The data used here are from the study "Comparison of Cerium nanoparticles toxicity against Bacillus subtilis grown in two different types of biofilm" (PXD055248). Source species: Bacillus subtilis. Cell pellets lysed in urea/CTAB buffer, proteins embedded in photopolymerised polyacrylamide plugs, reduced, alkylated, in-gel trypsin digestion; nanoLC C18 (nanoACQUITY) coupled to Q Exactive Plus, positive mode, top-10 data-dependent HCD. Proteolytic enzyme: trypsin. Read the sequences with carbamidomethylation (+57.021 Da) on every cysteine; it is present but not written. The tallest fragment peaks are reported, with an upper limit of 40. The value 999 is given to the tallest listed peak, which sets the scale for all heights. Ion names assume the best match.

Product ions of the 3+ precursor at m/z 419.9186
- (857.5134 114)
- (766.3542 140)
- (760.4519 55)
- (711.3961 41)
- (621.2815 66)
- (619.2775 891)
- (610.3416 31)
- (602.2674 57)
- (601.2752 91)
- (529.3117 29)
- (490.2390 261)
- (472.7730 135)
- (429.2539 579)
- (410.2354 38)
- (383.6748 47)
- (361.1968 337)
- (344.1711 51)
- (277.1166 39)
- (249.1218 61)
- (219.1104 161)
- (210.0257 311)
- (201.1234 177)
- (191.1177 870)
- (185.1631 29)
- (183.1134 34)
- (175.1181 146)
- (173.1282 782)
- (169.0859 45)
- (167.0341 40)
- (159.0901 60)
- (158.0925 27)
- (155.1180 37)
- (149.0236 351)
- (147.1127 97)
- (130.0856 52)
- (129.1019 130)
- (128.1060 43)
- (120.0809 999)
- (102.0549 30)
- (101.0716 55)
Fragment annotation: y1 at 147.1127, y7 at 760.4519, y8 at 857.5134, y8++ at 429.2539, y9++ at 472.7730, y10++ at 529.3117, b2 at 201.1234, y1-H2O at 129.1019, y1-NH3 at 130.0856, b2-H2O at 183.1134, a2 at 173.1282
Sequence: TVLSPGDKITVK
Posterior probability: 90%
Chemical formula: C56H100N14O18; Calculated monoisotopic mass: 1256.7340 Da; Intensity explained: 29%; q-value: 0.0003; From protein: Endonuclease YhcR (yhcR, P54602); Residues: 438-449; Protein's organism: Bacillus subtilis; Measured neutral mass: 1256.734 Da; Order not fixed by the main ion series: T1-V2, G6-V11